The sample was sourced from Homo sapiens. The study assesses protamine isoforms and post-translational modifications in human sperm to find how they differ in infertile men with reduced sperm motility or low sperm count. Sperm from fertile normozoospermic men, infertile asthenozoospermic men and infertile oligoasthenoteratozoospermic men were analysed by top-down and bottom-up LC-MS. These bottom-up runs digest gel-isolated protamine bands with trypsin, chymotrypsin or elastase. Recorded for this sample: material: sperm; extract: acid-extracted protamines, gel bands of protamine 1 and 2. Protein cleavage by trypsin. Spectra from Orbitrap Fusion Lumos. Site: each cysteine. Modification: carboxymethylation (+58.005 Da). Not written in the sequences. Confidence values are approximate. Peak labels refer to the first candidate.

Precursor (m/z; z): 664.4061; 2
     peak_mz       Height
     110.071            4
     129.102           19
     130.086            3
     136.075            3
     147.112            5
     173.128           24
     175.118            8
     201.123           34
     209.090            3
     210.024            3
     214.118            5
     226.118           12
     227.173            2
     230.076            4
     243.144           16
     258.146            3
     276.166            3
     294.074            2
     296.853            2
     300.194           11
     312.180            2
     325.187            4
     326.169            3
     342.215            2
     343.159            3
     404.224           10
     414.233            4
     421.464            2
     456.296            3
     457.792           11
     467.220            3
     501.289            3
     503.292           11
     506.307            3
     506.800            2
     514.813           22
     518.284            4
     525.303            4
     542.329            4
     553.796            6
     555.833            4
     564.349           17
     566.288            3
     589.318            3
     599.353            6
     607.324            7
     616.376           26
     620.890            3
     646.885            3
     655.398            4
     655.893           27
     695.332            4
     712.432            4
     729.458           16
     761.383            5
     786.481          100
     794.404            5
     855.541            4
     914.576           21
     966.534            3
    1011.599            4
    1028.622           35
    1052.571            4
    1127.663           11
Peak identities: 786.481: y7+, 1028.622: y9+, 201.123: b2+, 655.893: parent-NH3++, 616.376: y5+, 173.128: a2+, 514.813: y9++, 914.576: y8+, 564.349: y10++, 243.144: int NK, 729.458: y6+, 503.292: y4+, 300.194: b3+, 457.792: y8++, 404.224: y3+, 175.118: y1+, 599.353: b6+, 214.118: int VN, 555.833: y10-NH3++, 712.432: b7+, 542.329: b5+, 1011.599: y9-NH3+, 655.398: parent-H2O++, 525.303: b5-NH3+, 414.233: b4+, 276.166: y2+, 620.890: y11++, 342.215: int VNK, 227.173: int IL
Peptide call: SLVNKGILVQTR
Match confidence: 0.99
Runners-up: n/a
Mods: none | Molecular formula: C58H106N18O17 | Calculated monoisotopic mass: 1326.7983 Da | Error: -0.5 ppm | Explained intensity: 74% | Backbone bonds with an ion: 11 of 11 | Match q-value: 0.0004